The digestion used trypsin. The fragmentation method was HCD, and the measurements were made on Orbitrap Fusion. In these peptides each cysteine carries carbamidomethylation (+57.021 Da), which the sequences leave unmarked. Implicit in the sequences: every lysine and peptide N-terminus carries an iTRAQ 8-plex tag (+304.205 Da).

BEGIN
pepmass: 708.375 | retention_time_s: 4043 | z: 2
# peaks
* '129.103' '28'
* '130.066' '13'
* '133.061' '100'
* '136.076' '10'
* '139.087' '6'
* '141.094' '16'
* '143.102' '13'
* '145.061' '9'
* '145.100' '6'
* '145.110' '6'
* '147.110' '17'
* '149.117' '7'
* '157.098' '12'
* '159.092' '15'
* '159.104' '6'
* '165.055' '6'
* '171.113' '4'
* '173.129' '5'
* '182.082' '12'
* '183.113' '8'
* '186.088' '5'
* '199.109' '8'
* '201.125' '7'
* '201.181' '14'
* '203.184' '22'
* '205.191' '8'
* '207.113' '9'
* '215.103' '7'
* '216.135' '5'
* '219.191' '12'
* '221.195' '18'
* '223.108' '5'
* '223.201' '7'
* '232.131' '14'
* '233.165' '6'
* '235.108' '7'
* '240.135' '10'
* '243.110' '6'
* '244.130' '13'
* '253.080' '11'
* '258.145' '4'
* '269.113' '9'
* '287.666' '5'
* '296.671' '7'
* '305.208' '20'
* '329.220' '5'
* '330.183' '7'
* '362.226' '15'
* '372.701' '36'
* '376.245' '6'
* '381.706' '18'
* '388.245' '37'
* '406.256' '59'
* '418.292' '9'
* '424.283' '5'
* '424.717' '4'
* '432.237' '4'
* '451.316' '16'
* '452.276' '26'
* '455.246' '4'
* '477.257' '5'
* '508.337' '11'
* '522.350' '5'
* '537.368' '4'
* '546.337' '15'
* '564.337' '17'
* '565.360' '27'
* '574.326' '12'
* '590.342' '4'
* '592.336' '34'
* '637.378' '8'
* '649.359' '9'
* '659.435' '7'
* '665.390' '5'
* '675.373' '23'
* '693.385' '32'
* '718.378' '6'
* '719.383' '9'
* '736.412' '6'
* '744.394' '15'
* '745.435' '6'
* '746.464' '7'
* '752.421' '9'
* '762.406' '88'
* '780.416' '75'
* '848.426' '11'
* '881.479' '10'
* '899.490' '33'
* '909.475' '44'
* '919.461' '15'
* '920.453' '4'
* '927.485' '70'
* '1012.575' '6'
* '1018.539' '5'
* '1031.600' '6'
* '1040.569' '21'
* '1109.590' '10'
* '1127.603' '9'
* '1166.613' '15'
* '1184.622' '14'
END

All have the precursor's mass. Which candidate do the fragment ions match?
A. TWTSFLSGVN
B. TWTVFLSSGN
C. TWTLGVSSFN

TWTSFLSGVN, labeled A. A count of matched b and y ions gives 10 for A, 4 for B and 4 for C.

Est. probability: 0.99
Marked peaks: 129.103: int. GV-CO, 133.061: y1, 145.061: int. SG, 157.098: int. GV, 159.092: immonium W, 207.113: int. SF-CO, 215.103: y2-NH3, 232.131: y2, 235.108: int. SF, 240.135: int. LSG-H2O, 244.130: int. SGV, 258.145: int. LSG, 406.256: b1, 564.337: a2, 574.326: b2-H2O, 592.336: b2, 665.390: a3, 675.373: b3-H2O, 693.385: b3, 752.421: a4, 762.406: b4-H2O, 780.416: b4, 899.490: a5, 909.475: b5-H2O, 927.485: b5, 1012.575: a6, 1040.569: b6, 1109.590: b7-H2O, 1127.603: b7, 1166.613: b8-H2O, 1184.622: b8